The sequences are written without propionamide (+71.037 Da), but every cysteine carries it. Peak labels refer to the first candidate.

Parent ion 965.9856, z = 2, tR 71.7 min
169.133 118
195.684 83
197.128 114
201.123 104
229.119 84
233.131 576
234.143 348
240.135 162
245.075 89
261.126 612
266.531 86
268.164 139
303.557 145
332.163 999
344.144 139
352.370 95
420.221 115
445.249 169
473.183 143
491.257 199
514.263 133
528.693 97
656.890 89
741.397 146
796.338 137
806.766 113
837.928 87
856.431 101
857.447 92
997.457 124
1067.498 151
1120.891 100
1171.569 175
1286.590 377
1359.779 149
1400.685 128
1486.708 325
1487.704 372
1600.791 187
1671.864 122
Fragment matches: b3 = 332.16, b2 = 261.13, a2 = 233.13, y11 = 1286.59, y13 iso1 = 1487.70, y2 = 234.14, y13 = 1486.71, y4 = 491.26, y10 = 1171.57, b4 = 445.25, y9-NH3 = 1067.50, y6 = 741.40, b3-CH4SO = 268.16, VED internal = 344.14, b5-H2O = 514.26, y3 = 420.22, b2-CH4SO = 197.13, LS internal = 201.12, y7 = 856.43, ED internal = 245.08, ID internal = 229.12
First choice: M(+15.99)IALSIDSVEDHLAWSK (very high)
Chemical formula: C85H135N21O28S; Monoisotopic mass: 1929.9506 Da; Matched intensity: 71%; Backbone bonds with an ion: 10 of 16; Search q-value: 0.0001; Neutral mass: 1929.957 Da; Residues the ladder does not order: M1-I2, S5-I6, S8-E10, H12-L13, S16-K17

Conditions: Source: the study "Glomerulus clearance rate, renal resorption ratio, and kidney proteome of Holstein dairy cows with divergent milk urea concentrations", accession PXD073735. Organism: Bos taurus. Sample conditions: strain: German Holstein; material: kidney cortex and medulla; medium: total mixed ration, 15% crude protein. Protein cleavage by trypsin. Mass spectrometer used: Q Exactive HF.